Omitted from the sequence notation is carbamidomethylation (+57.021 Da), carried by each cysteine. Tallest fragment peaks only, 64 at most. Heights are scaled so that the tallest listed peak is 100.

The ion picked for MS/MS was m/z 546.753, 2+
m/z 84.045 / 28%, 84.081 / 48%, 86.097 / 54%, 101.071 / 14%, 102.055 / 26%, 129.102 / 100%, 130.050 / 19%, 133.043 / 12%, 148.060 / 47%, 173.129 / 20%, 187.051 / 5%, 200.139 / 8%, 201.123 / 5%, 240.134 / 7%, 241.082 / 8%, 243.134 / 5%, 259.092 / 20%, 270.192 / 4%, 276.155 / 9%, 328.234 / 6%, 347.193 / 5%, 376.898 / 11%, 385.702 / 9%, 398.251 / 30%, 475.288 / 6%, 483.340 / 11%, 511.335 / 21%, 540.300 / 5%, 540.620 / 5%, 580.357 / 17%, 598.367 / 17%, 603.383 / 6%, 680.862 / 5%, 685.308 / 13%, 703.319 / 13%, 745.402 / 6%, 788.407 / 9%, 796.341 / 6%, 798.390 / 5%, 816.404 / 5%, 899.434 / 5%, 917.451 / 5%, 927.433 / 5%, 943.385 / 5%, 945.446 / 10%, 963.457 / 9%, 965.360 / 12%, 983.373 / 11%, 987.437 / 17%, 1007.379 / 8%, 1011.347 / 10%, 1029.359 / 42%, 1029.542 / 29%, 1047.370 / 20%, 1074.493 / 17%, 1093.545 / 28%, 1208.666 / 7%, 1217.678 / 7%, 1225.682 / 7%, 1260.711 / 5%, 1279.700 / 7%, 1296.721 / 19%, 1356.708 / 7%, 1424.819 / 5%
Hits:
- ECRKEIEE (near certain)
Chemical formula: C43H73N13O18S | Backbone bonds with an ion: 4 of 7 | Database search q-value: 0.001 | Protein match: Ran-specific GTPase-activating protein (RANBP1, P43487)
Peak identities: L/I immonium (86.097) | K-NH3 immonium (84.081) | y_1 (148.060) | E-H2O immonium (84.045) | a_1 (102.055) | y_2-H2O (259.092) | y_1-H2O (130.050) | b_5-H2O (685.308) | b_5 (703.319) | C(cam) immonium (133.043) | b_7 (945.446) | a_6 (788.407) | y_7 (963.457) | b_6-H2O (798.390) | b_7-H2O (927.433) | a_7 (917.451) | b_6 (816.404)

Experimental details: The origin of the sample is Homo sapiens. The study maps phosphorylation sites on recombinant human Sgk3 kinase purified from two expression hosts, insect Sf9 cells and human HEK 293T cells, to check stimulation loop, turn motif and hydrophobic motif phosphorylation. Each purified protein was digested with GluC and analysed by LC-MS/MS. Recorded for this sample: strain: HEK 293T cells (expression host); material: purified recombinant Sgk3 protein; extract: GluC digest. The sample was digested using Glu-C. Acquisition instrument: Q Exactive. Peaks come from MaxQuant's processed lists, in which most multiply charged fragments are given as 1+.